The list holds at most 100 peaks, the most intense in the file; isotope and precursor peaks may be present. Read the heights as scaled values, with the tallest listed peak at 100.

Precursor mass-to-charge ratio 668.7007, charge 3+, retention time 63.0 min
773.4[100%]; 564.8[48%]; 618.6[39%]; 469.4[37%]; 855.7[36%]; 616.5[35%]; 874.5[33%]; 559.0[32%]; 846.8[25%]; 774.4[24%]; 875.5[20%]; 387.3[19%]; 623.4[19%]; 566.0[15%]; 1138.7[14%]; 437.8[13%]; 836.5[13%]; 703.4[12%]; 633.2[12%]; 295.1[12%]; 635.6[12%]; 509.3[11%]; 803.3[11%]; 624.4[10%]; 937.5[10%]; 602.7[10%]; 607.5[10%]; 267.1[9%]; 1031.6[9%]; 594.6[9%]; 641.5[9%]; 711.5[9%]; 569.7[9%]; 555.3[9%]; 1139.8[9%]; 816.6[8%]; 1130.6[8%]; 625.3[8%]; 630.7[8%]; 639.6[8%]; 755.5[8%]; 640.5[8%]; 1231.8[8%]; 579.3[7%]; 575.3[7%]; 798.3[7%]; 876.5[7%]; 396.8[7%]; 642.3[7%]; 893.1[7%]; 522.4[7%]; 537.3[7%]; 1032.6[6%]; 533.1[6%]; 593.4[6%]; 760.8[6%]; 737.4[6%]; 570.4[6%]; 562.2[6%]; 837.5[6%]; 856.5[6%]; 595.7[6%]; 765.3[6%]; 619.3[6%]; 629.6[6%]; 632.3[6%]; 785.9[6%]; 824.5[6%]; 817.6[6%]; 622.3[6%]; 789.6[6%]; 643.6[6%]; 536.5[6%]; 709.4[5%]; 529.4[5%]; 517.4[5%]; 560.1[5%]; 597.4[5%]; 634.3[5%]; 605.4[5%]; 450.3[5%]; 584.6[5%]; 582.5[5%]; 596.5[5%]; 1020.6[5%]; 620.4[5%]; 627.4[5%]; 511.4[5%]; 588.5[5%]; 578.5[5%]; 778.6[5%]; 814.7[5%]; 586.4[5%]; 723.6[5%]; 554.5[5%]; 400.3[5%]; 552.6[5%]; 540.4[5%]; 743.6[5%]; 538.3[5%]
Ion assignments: y5 (575.3), y7 +PT (773.4), y7++ (387.3), y8 +T (874.5), y8++ (437.8), y16++ (855.7), b2 +FF (295.1), b6 (703.4), b7 +I (816.6), b9 +TN (1031.6), b10 +V (1130.6), b11 +T (1231.8), b11++ (616.5), b11-H2O++ (607.5), a2 (267.1), y7 isotope (774.4), b7 isotope (817.6), y8 isotope (875.5), b9 isotope (1032.6)
Proposed peptides: {"FFPPTIITNVTPTM[Oxidation]PIAK": "90%"}
Mods: oxidation on M14
Calculated mass: 2003.0802 Da
Mass error: +0.0 ppm
Source protein: Aldehyde dehydrogenase (TCDM_02137, V5BX52)
Protein positions: 407-424
Species: Trypanosoma cruzi
Order not shown by the fragments: P3-I6, T8-N9, P12-T13, M14-K18

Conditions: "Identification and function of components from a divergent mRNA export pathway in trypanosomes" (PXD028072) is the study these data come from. The sample was prepared from Trypanosoma cruzi Dm28c. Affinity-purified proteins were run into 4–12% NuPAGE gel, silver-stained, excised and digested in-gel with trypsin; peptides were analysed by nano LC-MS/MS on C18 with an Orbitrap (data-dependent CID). Protein digestion was performed with trypsin. Spectrometer: LTQ Orbitrap XL ETD. MS2 resolution: low (0.5 m/z tolerance).